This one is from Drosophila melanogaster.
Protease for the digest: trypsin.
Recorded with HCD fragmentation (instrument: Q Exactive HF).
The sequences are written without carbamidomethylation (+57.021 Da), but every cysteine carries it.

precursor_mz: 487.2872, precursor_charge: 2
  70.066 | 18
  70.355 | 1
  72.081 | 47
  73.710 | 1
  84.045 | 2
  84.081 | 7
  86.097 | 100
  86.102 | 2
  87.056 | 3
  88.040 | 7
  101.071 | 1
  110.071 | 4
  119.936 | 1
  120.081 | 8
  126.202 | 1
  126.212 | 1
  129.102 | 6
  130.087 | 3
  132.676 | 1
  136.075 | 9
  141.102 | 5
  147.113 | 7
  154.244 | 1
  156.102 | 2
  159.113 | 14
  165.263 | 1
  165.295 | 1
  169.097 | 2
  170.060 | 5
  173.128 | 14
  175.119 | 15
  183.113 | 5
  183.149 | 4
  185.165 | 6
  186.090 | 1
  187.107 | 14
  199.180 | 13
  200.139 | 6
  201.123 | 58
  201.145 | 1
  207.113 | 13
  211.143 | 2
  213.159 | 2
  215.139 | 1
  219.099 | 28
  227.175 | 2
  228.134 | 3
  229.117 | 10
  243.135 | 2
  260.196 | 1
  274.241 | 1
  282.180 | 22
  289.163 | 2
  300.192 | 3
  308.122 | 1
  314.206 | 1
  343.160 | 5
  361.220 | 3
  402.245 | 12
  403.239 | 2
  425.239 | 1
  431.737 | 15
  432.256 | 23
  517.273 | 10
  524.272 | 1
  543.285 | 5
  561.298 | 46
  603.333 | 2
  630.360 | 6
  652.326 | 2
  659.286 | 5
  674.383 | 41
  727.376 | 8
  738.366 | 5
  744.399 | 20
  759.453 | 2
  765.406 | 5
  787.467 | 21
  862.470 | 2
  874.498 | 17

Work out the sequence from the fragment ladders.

The neutral mass of the precursor (m/z 487.2872, 2+) is 972.560 Da.

y series, read from the C-terminus, starting from water plus a proton (19.018):
y1 175.119: +156.101 = R
y3 361.220: +186.101 = tentatively S + V, order unknown
y4 432.256: +71.036 = A
y5 561.298: +129.042 = E
y6 674.383: +113.085 = L/I
y7 787.467: +113.084 = L/I
y8 874.498: +87.031 = S
Step from the final y ion to the whole peptide (MH+): 99.07 = V

b ladder from the N-terminus, baseline proton = 1.007:
b2 187.107: +186.100 = tentatively S + V, order unknown
b3 300.192: +113.085 = L/I

From these steps alone: VSLLEA<186.101>R. Each L may be isoleucine.

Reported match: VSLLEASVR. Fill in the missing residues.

SV accounts for the 186.101 gap (calc. 186.100).
Whole peptide: calculated 972.560 Da, measured 972.560.

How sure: 0.99
Interpreted peaks:
  175.119 y1
  361.220 y3
  432.256 y4
  561.298 y5
  674.383 y6
  787.467 y7
  874.498 y8
  187.107 b2
  300.192 b3
  543.285 y5-H2O
  169.097 b2-H2O
  282.180 b3-H2O
  159.113 a2
  173.128 internal SL-CO
  183.113 internal SL-H2O
  199.180 internal LL-CO
  201.123 internal SL
  215.139 internal LE-CO
  227.175 internal LL
  243.135 internal LE
  314.206 internal SLL
  72.081 imm(V)
  84.045 imm(E-H2O)
  86.097 imm(L/I)